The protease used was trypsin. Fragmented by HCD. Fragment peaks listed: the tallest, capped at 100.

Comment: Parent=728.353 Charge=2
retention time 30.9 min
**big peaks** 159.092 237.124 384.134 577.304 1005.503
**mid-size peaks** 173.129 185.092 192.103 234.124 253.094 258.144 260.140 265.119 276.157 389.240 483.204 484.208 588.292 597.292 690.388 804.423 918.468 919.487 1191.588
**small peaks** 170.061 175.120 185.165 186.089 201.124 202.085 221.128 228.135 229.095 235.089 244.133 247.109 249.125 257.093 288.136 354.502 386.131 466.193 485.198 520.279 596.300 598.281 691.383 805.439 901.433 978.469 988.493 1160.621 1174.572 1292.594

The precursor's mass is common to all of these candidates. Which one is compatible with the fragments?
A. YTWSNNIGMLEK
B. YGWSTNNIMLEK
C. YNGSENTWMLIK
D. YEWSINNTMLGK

Result: A, YTWSNNIGMLEK.

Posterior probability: 99%
Annotation:
276.157 → y2 +EK
389.240 → y3 +L
520.279 → y4 +M
577.304 → y5 +G
690.388 → y6 +I
804.423 → y7 +N
918.468 → y8 +N
1005.503 → y9 +S
1191.588 → y10 +W
596.300 → y10(2+)
265.119 → b2 +YT
258.144 → y2-H2O
901.433 → y8-NH3
988.493 → y9-NH3
1174.572 → y10-NH3
247.109 → b2-H2O
237.124 → a2
202.085 → internal SN
228.135 → internal NI
229.095 → internal NN
260.140 → internal TW-CO
288.136 → internal TW
159.092 → immonium W